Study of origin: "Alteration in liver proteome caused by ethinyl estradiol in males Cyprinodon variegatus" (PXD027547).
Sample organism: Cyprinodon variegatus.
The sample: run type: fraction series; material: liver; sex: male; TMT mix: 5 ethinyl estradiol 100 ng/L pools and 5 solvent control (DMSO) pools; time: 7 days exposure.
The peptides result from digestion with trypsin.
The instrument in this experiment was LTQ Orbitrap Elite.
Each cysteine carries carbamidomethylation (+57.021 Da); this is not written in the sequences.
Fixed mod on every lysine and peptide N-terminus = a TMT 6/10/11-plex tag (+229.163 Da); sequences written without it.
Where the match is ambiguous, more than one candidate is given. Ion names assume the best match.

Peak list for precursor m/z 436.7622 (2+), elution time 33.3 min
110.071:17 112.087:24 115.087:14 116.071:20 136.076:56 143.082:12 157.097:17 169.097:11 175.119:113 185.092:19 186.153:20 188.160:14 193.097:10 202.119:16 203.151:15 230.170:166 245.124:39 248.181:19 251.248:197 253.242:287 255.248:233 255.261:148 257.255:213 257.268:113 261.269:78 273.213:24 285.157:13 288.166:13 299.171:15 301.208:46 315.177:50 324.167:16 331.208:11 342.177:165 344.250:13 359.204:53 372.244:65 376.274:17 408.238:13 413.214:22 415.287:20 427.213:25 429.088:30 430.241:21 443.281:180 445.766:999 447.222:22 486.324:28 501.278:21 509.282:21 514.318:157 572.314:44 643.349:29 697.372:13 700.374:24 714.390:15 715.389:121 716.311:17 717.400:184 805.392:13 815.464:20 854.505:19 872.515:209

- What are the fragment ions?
  112.087 [imm. R-NH3]; 175.119 [y1]; 230.170 [whole tag]; 245.124 [y2-NH3]; 273.213 [a1]; 301.208 [b1]; 342.177 [y3-NH3]; 344.250 [a2]; 359.204 [y3]; 372.244 [b2]; 413.214 [y4-NH3]; 415.287 [a3]; 430.241 [y4]; 443.281 [b3]; 486.324 [a4]; 501.278 [y5]; 514.318 [b4]; 572.314 [y6]; 872.515 [precursor]

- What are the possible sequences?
  AAAAPSR
Confidence: 0.98